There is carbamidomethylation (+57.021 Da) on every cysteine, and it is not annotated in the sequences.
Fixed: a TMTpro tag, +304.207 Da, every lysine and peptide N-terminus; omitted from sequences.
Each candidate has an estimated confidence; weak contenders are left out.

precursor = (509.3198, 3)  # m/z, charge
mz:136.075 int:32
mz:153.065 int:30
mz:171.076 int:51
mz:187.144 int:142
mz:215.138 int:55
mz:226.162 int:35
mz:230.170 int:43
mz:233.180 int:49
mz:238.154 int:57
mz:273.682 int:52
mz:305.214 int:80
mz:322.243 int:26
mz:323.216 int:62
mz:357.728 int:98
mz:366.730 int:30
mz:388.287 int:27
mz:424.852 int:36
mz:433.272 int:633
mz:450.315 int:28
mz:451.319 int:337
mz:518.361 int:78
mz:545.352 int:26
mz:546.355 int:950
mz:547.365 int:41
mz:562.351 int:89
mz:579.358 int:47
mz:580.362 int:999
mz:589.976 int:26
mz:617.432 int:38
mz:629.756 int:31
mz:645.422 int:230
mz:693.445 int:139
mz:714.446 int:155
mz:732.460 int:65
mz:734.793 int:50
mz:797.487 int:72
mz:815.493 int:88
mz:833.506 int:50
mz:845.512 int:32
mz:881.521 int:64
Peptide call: QLVSTLEK (99%)
Mods: only the fixed ones
Monoisotopic mass: 1524.9372 Da
Precursor error: +0.2 ppm
Matched intensity: 82%
Bonds covered: 7 of 7
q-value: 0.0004
Organism: Homo sapiens
Interpreted peaks:
  187.144 internal-TL-CO
  215.138 internal-TL
  226.162 y1++
  305.214 whole tag
  433.272 b1+
  451.319 y1+
  518.361 a2+
  546.355 b2+
  562.351 y2-H2O+
  580.362 y2+
  617.432 a3+
  645.422 b3+
  693.445 y3+
  714.446 b4-H2O+
  732.460 b4+
  815.493 b5-H2O+
  833.506 b5+
  881.521 y5+

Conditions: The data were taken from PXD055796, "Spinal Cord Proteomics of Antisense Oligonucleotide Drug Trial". In terms of species, the sample is from Homo sapiens. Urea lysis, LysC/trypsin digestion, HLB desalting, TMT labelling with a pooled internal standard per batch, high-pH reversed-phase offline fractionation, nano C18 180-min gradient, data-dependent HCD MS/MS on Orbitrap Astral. Experimental condition: run type: fraction series; material: spinal cord tissue; extract: high-pH reversed-phase peptide fraction; fraction: 05. Enzyme: trypsin. The measurements used Orbitrap Astral as the mass spectrometer and HCD for fragmentation.